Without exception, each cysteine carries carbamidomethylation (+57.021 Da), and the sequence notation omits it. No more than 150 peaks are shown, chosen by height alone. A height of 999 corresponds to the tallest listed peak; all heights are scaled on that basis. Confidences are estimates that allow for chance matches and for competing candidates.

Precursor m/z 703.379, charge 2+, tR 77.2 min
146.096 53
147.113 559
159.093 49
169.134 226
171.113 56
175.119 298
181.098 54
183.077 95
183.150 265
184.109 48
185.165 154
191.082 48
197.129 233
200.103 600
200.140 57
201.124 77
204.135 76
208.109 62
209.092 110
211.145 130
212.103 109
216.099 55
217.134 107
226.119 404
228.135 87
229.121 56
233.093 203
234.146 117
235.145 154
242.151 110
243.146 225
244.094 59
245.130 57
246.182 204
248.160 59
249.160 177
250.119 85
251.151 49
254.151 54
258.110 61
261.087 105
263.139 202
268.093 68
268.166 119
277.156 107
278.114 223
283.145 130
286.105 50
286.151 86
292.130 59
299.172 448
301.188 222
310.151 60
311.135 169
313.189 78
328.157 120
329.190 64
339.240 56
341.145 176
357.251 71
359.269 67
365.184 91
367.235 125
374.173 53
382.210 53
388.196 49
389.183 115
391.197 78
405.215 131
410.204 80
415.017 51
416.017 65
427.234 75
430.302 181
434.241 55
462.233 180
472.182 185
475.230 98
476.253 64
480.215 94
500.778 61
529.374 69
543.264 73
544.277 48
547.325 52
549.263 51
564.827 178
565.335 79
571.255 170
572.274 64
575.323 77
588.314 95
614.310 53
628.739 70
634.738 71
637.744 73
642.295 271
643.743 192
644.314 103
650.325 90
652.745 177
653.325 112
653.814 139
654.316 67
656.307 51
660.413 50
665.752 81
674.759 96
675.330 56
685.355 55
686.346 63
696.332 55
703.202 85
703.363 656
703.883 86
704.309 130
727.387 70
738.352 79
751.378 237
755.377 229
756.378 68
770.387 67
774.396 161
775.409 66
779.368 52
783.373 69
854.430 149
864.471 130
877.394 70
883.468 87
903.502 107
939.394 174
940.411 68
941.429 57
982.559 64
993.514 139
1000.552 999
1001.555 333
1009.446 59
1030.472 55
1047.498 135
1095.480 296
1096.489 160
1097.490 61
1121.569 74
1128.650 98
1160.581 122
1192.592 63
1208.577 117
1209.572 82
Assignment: YNKPNEMVALVK (99%)
Intensity explained: 25%; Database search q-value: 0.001; Specificity: one end was not made by the enzyme
Labelled peaks:
1000.552	y9
147.113	y1
1001.555	y9 iso1
642.295	internal PNEMVA
278.114	b2
246.182	y2
430.302	y4
564.827	y10++
341.145	internal PNE
571.255	internal PNEMV
1047.498	b9
1160.581	b10
389.183	b3-NH3
903.502	y8
261.087	b2-NH3
1128.650	y10
480.215	b8-NH3++
250.119	a2
877.394	b7
529.374	y5
359.269	y3
572.274	b10-NH3++
500.778	y9++
1030.472	b9-NH3
660.413	y6
388.196	b3-H2O

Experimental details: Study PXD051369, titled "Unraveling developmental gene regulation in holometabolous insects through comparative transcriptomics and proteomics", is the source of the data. Sample source (organism): Bombyx mori. Conditions of this sample: material: whole animal; time: egg, freshly laid (white); stage: egg. Protease: trypsin. Recorded with HCD fragmentation (instrument: Orbitrap Exploris 480).